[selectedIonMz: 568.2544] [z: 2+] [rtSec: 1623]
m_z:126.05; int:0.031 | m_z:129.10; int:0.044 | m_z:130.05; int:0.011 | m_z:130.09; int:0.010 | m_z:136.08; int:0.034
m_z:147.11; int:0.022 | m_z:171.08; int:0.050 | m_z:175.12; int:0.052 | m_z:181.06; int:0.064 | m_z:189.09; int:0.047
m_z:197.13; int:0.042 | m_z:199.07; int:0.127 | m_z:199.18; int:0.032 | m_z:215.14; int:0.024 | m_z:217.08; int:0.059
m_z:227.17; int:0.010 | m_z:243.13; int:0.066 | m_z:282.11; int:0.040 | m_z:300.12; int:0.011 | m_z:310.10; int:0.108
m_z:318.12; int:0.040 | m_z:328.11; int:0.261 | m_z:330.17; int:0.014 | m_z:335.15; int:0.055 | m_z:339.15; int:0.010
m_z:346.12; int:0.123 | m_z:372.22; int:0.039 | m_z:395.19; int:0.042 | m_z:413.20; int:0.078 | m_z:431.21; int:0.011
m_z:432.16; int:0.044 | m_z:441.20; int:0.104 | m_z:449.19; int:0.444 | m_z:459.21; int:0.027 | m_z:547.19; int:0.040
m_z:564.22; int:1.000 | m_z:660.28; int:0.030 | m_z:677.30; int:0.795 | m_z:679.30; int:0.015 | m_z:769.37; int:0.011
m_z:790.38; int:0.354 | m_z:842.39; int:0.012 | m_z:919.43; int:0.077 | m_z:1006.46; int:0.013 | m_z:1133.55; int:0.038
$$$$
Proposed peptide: ESELIDNC(cam)R
Probability correct: 99%
Also possible: none
Mods: carbamidomethylation on C8; Chemical formula: C44H74N14O19S; Error: -2.9 ppm; Explained intensity: 85%; Protein match: Ubiquitin-like domain-containing protein (PF3D7_0819600, Q8IB31); Residues: 170-178; Neutral mass: 1134.494 Da; Residues whose order the peaks leave open: none
Annotation:
175.12  y1
189.09  a2
199.07  b2-H2O
199.18  int LI-CO
215.14  int EL-CO
217.08  b2
227.17  int LI
243.13  int EL
318.12  y2-NH3
328.11  b3-H2O
330.17  int SEL
335.15  y2
339.15  y5^2+
346.12  b3
431.21  a4
432.16  y3-NH3
441.20  b4-H2O
449.19  y3
459.21  b4
547.19  y4-NH3
564.22  y4
660.28  y5-NH3
677.30  y5
790.38  y6
919.43  y7
1006.46  y8

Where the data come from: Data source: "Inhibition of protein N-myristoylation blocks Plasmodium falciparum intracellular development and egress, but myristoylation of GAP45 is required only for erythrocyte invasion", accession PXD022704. Organism of origin: Plasmodium falciparum 3D7. The study tests how inhibiting N-myristoyltransferase with IMP-1002 during schizogony affects protein myristoylation in synchronized blood-stage Plasmodium falciparum. Parasites were metabolically labelled with the myristic acid analogue YnMyr for 11 hours (34 to 45 hours post-invasion) in the presence of IMP-1002 or DMSO. Labelled proteins were click-tagged, enriched on neutravidin and quantified label-free, with 3 biological replicates each injected 3 times. Saponin-lysed parasites; YnMyr-labelled proteins clicked to AzTB biotin, neutravidin-enriched, reduced, alkylated, on-bead trypsin digested, StageTip desalted; nanoLC C18 50 cm, Q Exactive DDA HCD, label-free quantification. The proteins were cleaved with trypsin. Spectra were acquired on Q Exactive.